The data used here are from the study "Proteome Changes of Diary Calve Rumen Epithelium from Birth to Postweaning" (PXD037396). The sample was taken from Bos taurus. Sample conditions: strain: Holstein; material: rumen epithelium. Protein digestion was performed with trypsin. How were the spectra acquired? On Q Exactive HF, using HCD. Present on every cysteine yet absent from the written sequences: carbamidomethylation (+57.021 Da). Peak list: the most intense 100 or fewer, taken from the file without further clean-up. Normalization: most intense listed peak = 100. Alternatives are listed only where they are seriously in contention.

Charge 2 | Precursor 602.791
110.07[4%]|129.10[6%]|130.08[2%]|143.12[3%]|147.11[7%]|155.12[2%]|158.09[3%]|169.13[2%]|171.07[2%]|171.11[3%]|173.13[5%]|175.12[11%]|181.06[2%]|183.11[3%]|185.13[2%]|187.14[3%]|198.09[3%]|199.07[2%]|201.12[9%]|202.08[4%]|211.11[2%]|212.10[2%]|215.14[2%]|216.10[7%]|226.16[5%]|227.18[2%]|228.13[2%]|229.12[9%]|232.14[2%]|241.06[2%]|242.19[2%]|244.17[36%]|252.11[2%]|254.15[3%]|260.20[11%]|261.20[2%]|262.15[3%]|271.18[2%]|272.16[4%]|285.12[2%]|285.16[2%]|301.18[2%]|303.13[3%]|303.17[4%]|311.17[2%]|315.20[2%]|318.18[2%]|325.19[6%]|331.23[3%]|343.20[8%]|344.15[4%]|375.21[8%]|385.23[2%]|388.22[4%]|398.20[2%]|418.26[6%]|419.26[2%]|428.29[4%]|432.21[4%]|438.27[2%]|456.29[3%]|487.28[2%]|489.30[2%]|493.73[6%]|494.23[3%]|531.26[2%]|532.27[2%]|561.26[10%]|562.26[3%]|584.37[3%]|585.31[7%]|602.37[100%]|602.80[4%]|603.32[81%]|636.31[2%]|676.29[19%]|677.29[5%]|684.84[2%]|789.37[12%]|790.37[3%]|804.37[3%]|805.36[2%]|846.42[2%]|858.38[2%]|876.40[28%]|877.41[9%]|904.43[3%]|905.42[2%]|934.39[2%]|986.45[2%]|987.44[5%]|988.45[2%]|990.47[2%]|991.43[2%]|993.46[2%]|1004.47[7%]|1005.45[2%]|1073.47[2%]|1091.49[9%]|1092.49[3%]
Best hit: LSQSLDEEAGR
Confidence: firm
Modifications: none | Formula: C48H81N15O21 | Monoisotopic mass: 1203.5731 Da | Observed mass: 1203.567 Da
Fragment matches:
175.12	y1
232.14	y2
303.17	y3
432.21	y4
561.26	y5
676.29	y6
789.37	y7
876.40	y8
1004.47	y9
1091.49	y10
201.12	b2
158.09	y1-NH3
986.45	y9-H2O
987.44	y9-NH3
493.73	y9-H2O 2+
1073.47	y10-H2O
183.11	b2-H2O
311.17	b3-H2O
398.20	b4-H2O
173.13	a2
301.18	a3
494.23	y9-H2O 2+ isotope
562.26	y5 isotope
677.29	y6 isotope
877.41	y8 isotope
988.45	y9-NH3 isotope
1092.49	y10 isotope